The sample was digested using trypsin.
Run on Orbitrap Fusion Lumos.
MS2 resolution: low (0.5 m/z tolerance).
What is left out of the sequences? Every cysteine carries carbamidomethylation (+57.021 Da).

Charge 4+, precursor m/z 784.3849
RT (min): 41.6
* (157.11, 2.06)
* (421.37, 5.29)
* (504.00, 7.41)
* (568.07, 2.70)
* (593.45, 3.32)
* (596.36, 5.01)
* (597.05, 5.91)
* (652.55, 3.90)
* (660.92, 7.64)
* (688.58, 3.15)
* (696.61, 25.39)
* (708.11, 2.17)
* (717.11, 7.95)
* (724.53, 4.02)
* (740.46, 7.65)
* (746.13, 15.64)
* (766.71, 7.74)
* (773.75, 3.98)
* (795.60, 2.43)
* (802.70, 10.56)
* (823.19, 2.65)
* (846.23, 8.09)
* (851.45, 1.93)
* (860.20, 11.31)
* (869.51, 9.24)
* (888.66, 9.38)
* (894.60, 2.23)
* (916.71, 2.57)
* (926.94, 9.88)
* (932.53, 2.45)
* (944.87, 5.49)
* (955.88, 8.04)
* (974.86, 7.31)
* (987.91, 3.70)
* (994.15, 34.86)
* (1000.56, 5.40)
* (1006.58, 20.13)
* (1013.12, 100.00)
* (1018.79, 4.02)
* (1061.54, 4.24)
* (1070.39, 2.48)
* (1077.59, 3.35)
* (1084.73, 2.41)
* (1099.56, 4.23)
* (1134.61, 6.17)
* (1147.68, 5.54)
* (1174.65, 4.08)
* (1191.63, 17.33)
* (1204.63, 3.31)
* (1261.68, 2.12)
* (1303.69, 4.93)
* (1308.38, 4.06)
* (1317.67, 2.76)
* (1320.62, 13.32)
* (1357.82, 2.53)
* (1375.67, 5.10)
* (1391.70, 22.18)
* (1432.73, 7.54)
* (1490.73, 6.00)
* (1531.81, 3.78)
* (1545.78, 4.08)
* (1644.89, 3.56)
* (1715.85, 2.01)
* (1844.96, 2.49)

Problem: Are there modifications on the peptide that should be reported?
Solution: Negative.

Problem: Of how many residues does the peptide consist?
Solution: Length: 30 residues.

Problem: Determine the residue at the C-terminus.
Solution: Arginine (R).

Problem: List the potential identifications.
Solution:
* VGGGSLEERVDFGLDLVAEGGAHEFGDVFR, 0.99

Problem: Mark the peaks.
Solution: 696.61 -> y13++, 1391.70 -> y13+, 1006.58 -> y8+, 1191.63 -> y11+, 746.13 -> y14++, 1320.62 -> y12+, 860.20 -> y16++, 802.70 -> y15++, 926.94 -> y25+++, 869.51 -> y7+, 846.23 -> y23+++, 955.88 -> y26+++, 766.71 -> b15++, 740.46 -> y6+, 660.92 -> y12++, 1432.73 -> y26++, 504.00 -> y8++, 1134.61 -> y10+, 1490.73 -> y14+, 421.37 -> y3+, 596.36 -> y11++, 1303.69 -> b13+, 1099.56 -> b11+, 1174.65 -> y11-NH3+, 1018.79 -> y19++, 652.55 -> b13++, 1531.81 -> b15+, 1644.89 -> b16+, 1077.59 -> y9+, 593.45 -> y5+, 823.19 -> b16++, 916.71 -> y17++, 1357.82 -> b27++, 851.45 -> y7-H2O+

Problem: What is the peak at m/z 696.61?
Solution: The signal at m/z 696.61 corresponds to y13++, namely the last 13 residues (AEGGAHEFGDVFR), charge 2+.

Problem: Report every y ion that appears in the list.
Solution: y3, y5, y6, y7, y8, y9, y10, y11, y12, y13, y14, y15, y16, y17, y19, y23, y25 and y26.

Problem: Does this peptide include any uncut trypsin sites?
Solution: The missed-cleavage count is 1, with no cut after R9.

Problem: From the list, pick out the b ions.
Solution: b11, b13, b15, b16 and b27.